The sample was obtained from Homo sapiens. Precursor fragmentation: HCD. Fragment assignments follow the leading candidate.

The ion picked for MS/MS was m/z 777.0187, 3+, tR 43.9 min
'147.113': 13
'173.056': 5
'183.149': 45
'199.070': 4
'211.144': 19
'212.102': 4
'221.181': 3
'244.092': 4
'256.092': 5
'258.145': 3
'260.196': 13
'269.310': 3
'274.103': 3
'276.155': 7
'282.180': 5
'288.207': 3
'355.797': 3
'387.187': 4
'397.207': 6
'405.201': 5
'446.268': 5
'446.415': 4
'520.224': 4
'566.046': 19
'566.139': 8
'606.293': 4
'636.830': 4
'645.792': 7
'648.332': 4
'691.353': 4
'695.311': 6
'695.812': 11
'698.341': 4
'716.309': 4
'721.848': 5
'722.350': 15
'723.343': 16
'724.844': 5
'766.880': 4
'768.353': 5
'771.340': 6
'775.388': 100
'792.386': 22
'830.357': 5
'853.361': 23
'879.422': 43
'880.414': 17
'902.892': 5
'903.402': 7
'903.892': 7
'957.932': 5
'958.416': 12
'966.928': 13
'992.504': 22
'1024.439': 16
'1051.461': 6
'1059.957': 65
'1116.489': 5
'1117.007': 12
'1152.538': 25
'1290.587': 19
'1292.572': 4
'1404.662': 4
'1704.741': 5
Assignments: 147.11 y(1), 276.16 y(2), 405.20 y(3), 520.22 y(4), 695.31 y(12)++, 853.36 y(15)++, 902.89 y(16)++, 966.93 y(17)++, 1024.44 y(18)++, 1059.96 y(19)++, 1116.49 y(20)++, 211.14 b(2), 282.18 b(3), 397.21 b(4), 606.29 b(11)++, 258.15 y(2)-H2O, 387.19 y(3)-H2O, 957.93 y(17)-H2O++, 958.42 y(17)-NH3++, 183.15 a(2), 771.34 parent-NH3+++, 256.09 EGS-H2O internal, 274.10 EGS internal
Peptide call: PIADQVSNDDRPEGSVEDEEK
Probability correct: 0.99
Mods: none; Molecular formula: C94H149N27O42; Precursor mass error: -0.5 ppm; Matched intensity: 37%; Cleavages seen: 12 of 20; Source protein: Apoptotic chromatin condensation inducer in the nucleus (ACIN1, Q9UKV3); Position in protein: 791-811; Taxon: Homo sapiens; Neutral mass: 2328.034 Da; Order taken from the database: S7-D9, D10-R11, P12-E17